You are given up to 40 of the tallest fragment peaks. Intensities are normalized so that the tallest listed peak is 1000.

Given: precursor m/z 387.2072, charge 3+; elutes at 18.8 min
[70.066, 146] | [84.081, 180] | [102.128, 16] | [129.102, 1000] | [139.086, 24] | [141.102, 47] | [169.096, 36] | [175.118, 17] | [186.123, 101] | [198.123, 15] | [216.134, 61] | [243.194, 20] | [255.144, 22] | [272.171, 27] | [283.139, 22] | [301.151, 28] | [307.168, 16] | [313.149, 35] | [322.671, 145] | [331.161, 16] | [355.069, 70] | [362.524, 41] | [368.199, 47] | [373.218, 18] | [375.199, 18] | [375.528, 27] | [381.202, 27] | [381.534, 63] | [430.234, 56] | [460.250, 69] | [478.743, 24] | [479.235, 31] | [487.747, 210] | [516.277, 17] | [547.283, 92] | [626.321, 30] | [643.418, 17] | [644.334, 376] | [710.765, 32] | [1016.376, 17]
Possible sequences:
1. GKDSKPSSTPR | very high, 99%
Modifications: none; Chemical formula: C47H82N16O18; Matched intensity: 59%; Cleavages seen: 9 of 10; Species: Homo sapiens
Peak identities:
[70.066, 146] [P immonium] | [84.081, 180] [K-NH3 immonium] | [102.128, 16] [n/a] | [129.102, 1000] [n/a] | [139.086, 24] [n/a] | [141.102, 47] [n/a] | [169.096, 36] [b2-NH3] | [175.118, 17] [y1] | [186.123, 101] [b2] | [198.123, 15] [internal-SK-H2O] | [216.134, 61] [internal-SK] | [243.194, 20] [n/a] | [255.144, 22] [y2-NH3] | [272.171, 27] [y2] | [283.139, 22] [b3-H2O] | [301.151, 28] [b3] | [307.168, 16] [b6 2+] | [313.149, 35] [internal-KDS-H2O] | [322.671, 145] [y6 2+] | [331.161, 16] [internal-KDS] | [355.069, 70] [n/a] | [362.524, 41] [n/a] | [368.199, 47] [y10 3+] | [373.218, 18] [y3] | [375.199, 18] [n/a] | [375.528, 27] [n/a] | [381.202, 27] [precursor-H2O 3+] | [381.534, 63] [precursor-NH3 3+] | [430.234, 56] [y8 2+] | [460.250, 69] [y4] | [478.743, 24] [y9-H2O 2+] | [479.235, 31] [y9-NH3 2+] | [487.747, 210] [y9 2+] | [516.277, 17] [b5] | [547.283, 92] [y5] | [626.321, 30] [y6-H2O] | [643.418, 17] [n/a] | [644.334, 376] [y6] | [710.765, 32] [n/a] | [1016.376, 17] [n/a]

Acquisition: Sample: Homo sapiens. Sample details: strain: U2OS; material: cells; method: SILAC labelling, Q Exactive. Fragmentation method: HCD.